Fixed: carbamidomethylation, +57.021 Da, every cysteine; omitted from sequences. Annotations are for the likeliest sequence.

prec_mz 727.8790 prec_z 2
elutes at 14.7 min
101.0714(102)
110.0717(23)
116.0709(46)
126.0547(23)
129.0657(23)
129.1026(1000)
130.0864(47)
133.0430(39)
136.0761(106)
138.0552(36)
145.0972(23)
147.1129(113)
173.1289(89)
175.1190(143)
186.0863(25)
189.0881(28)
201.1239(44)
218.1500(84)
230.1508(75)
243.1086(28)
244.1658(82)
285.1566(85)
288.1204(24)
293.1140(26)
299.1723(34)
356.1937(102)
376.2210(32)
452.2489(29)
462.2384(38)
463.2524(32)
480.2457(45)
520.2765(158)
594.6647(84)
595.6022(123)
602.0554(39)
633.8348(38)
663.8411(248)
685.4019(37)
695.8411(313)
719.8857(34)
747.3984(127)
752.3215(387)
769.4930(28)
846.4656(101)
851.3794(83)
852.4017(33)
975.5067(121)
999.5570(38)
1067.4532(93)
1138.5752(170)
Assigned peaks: 147.1129 is y(1), 218.1500 is y(2), 376.2210 is y(4), 463.2524 is y(5), 520.2765 is y(6), 747.3984 is y(8), 846.4656 is y(9), 975.5067 is y(10), 1138.5752 is y(11), 633.8348 is y(12)^2, 189.0881 is b(2), 480.2457 is b(4), 129.1026 is y(1)-H2O, 130.0864 is y(1)-NH3, 201.1239 is y(2)-NH3, 299.1723 is b(3)-H2O, 462.2384 is b(4)-H2O, 452.2489 is a(4), 285.1566 is internal NIG, 136.0761 is imm Y
ID: STKYEVNIGSSAAK, 99%
Modifications: none
Formula: C62H103N17O23
Theoretical neutral mass: 1453.7413 Da
Residues whose order the peaks leave open: S1-T2, N7-I8, S11-A12

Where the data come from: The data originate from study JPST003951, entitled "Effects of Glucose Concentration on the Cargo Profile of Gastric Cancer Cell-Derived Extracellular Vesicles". Sample species: Mus musculus. Experimental condition: strain: GAN-KP gastric cancer cells; material: extracellular vesicles from conditioned medium. Protease: trypsin. For these measurements the instrument was Q Exactive.